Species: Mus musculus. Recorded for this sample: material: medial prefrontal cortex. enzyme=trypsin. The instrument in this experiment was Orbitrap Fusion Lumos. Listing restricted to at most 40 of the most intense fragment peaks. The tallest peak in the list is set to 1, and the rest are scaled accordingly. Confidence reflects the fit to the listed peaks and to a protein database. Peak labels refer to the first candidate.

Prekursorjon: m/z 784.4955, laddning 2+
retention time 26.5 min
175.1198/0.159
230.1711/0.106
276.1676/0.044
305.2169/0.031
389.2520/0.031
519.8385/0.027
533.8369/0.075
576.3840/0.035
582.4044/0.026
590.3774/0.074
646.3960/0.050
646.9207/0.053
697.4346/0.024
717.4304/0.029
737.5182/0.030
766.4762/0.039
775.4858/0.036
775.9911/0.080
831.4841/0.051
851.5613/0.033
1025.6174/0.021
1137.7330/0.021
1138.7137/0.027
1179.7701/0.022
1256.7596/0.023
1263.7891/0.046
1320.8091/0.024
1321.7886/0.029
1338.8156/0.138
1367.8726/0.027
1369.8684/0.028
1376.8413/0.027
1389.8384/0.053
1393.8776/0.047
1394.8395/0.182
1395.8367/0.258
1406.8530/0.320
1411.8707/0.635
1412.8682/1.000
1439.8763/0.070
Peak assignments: y(1) = 175.1198 | y(2) = 276.1676 | intact tag = 305.2169 | y(3) = 389.2520 | b(5)++ = 533.8369 | b(6)++ = 590.3774 | y(6) = 646.3960 | b(7)++ = 646.9207 | b(8)++ = 697.4346 | y(7) = 717.4304 | b(1) = 737.5182 | p-H2O++ = 775.4858 | p-NH3++ = 775.9911 | y(8) = 831.4841 | b(2) = 851.5613 | b(8)-NH3 = 1376.8413 | b(8) = 1393.8776
Peptide call: (tmtpro)-K(tmtpro)NAGSLLTR
P(correct): 99%
Modifications: a TMTpro tag on the N-terminus and a TMTpro tag on K1
Elemental formula: C56[13C]14H124N16[15N]4O19
Share of listed intensity explained: 22%
Bonds covered: 7 of 8
Protein match: V-type proton ATPase subunit C 1 (Atp6v1c1, Q9Z1G3)
Location: 156-164
Taxon: Mus musculus